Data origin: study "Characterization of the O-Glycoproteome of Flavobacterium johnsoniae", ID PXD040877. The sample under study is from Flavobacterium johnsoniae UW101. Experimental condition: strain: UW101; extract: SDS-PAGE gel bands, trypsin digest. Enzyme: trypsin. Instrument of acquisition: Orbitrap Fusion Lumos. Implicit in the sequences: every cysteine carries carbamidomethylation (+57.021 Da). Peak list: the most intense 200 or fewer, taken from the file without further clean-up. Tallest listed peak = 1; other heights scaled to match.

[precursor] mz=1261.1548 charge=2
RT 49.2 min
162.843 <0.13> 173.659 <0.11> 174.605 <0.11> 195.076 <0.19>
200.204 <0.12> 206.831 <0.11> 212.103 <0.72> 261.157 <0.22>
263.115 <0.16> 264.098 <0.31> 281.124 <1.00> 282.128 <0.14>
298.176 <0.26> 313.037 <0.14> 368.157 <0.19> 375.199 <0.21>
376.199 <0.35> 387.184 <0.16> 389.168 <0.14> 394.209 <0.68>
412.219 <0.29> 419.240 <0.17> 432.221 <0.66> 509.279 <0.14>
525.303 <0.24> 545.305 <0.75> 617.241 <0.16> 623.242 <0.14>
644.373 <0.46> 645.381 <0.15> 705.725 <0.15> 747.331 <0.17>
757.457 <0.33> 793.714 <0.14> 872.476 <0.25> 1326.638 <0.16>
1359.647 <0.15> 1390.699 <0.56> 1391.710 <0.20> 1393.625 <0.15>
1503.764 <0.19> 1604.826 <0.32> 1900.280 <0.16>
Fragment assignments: 195.08 [b2-NH3]; 212.10 [b2]; 261.16 [y2]; 281.12 [b3-H2O]; 282.13 [b3-H2O M+1]; 298.18 [internal PSI]; 375.20 [y3]; 387.18 [internal SALD]; 394.21 [b4-H2O]; 412.22 [b4]; 432.22 [y4]; 525.30 [b5]; 545.31 [y5]; 644.37 [y6]; 645.38 [y6 M+1]; 757.46 [y7]; 872.48 [y8]; 1390.70 [y13]; 1391.71 [y13 M+1]; 1604.83 [y15]
Peptide call: NPSIIQTYTISCSALDIVLGNNK
P(correct): 0.99
PTMs: only the fixed ones
Matched intensity: 68%
Bonds covered: 12 of 22
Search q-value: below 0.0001
Organism: Flavobacterium johnsoniae